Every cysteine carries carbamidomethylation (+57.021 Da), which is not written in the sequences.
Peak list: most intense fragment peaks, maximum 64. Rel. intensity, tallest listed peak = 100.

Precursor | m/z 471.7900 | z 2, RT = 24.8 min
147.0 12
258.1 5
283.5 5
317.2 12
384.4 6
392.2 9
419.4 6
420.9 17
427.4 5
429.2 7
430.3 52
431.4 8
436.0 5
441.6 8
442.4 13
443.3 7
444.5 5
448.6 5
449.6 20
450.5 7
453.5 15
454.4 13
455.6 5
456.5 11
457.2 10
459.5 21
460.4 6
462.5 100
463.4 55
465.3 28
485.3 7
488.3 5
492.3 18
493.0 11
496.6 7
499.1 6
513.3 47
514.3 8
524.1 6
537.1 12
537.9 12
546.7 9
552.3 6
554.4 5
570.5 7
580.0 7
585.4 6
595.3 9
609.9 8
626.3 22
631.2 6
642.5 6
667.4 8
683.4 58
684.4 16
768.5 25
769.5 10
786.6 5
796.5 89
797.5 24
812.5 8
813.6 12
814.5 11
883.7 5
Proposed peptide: RLNELGIK (prob. 98%)
Molecular formula: C41H75N13O12
Error: -0.4 ppm
Bond coverage: 6 of 7
From protein: D-lactate dehydrogenase (NWMN_2459, A0A0H3KAJ0)
Residues: 64-71
Stretches of unproven order: L2-N3
Fragment ions:
y1	147.0
y3	317.2
b3	384.4
y4	430.3
y4 13C	431.4
precursor-H2O^2	462.5
a4	485.3
b4	513.3
b4 13C	514.3
b5	626.3
b6	683.4
b6 13C	684.4
y7-H2O or a7	768.5
y7	786.6
b7	796.5
b7 13C	797.5

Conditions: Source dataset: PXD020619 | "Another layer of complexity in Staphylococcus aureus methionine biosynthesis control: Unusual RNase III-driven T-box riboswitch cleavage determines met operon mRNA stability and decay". Source organism: Staphylococcus aureus subsp. aureus str. Newman. Sample conditions: strain: Newman; material: cells; medium: chemically defined medium without methionine; treatment: methionine addition after methionine deprivation; dose: 10 mM methionine; time: 60 min after methionine addition; method: Orbitrap Elite, label-free. The digest was prepared with trypsin. Fragmented using CID. MS2 resolution: low (0.5 m/z tolerance).